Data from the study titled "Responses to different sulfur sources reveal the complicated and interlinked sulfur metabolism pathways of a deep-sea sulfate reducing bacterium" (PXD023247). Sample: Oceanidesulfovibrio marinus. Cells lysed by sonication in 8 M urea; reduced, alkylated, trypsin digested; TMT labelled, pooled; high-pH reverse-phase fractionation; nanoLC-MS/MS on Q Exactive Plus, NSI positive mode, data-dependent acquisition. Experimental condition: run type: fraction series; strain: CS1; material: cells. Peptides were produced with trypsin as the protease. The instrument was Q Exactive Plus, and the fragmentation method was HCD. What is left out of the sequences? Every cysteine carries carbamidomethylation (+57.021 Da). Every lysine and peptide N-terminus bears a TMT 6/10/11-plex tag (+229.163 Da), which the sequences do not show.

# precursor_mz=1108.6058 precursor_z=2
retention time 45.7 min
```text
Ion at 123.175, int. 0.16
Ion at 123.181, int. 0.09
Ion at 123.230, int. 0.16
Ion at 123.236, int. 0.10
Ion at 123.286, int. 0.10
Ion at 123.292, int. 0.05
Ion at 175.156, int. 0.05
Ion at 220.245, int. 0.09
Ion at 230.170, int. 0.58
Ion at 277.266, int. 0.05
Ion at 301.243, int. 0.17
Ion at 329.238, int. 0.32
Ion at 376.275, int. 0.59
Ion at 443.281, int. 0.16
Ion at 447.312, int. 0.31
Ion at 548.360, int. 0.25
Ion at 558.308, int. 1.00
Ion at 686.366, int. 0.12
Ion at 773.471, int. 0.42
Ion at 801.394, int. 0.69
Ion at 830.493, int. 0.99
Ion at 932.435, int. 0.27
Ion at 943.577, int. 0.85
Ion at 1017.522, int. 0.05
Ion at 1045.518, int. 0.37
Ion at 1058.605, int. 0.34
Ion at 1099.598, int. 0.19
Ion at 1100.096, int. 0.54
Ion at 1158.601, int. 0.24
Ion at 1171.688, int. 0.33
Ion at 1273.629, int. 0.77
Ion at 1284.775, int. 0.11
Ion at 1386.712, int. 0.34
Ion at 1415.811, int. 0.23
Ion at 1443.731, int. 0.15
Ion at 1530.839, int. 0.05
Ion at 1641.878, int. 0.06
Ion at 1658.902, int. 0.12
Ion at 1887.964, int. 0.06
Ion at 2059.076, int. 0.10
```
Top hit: VNDQDMILDIGPQTAK [almost certain, 99%]
Calculated monoisotopic mass: 2215.1924 Da
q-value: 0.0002
Observed mass: 2215.197 Da
Annotation: 230.170 = cleaved tag, 301.243 = a1, 329.238 = b1, 376.275 = y1, 443.281 = b2, 447.312 = y2, 548.360 = y3, 558.308 = b3, 686.366 = b4, 773.471 = y5, 801.394 = b5, 830.493 = y6, 932.435 = b6, 943.577 = y7, 1017.522 = a7, 1045.518 = b7, 1058.605 = y8, 1099.598 = prec-H2O++, 1100.096 = prec-NH3++, 1158.601 = b8, 1171.688 = y9, 1273.629 = b9, 1284.775 = y10, 1386.712 = b10, 1415.811 = y11, 1443.731 = b11, 1530.839 = y12, 1641.878 = y13-NH3, 1658.902 = y13, 1887.964 = y15